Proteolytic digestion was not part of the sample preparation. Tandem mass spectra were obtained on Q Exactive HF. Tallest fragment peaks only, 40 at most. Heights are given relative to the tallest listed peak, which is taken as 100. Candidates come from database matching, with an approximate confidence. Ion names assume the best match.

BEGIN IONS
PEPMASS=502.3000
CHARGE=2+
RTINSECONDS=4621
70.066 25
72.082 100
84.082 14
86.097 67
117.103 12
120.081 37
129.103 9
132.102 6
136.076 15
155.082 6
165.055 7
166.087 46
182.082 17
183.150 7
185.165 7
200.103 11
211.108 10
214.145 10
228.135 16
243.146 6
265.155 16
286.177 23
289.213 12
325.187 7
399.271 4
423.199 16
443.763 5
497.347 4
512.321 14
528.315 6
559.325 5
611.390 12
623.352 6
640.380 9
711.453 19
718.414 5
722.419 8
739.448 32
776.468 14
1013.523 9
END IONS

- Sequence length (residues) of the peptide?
  Number of residues: 9.

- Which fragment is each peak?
  m/z 166.087: y1
m/z 265.155: y2
m/z 776.468: y7
m/z 228.135: b2
m/z 640.380: b6
m/z 739.448: b7
m/z 211.108: b2-NH3
m/z 623.352: b6-NH3
m/z 722.419: b7-NH3
m/z 711.453: a7
m/z 243.146: NK internal
m/z 72.082: imm(V)
m/z 84.082: imm(K-NH3)
m/z 86.097: imm(L/I)
m/z 120.081: imm(F)

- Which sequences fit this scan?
  VQNKLGVVF (confident)

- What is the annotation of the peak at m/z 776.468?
  The peak at m/z 776.468 comes from y7, that is, the last 7 residues (NKLGVVF), charge 1+.

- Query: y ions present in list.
  y1, y2 and y7.

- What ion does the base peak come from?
  The peak at m/z 72.082 belongs to imm(V), i.e. the immonium ion of valine.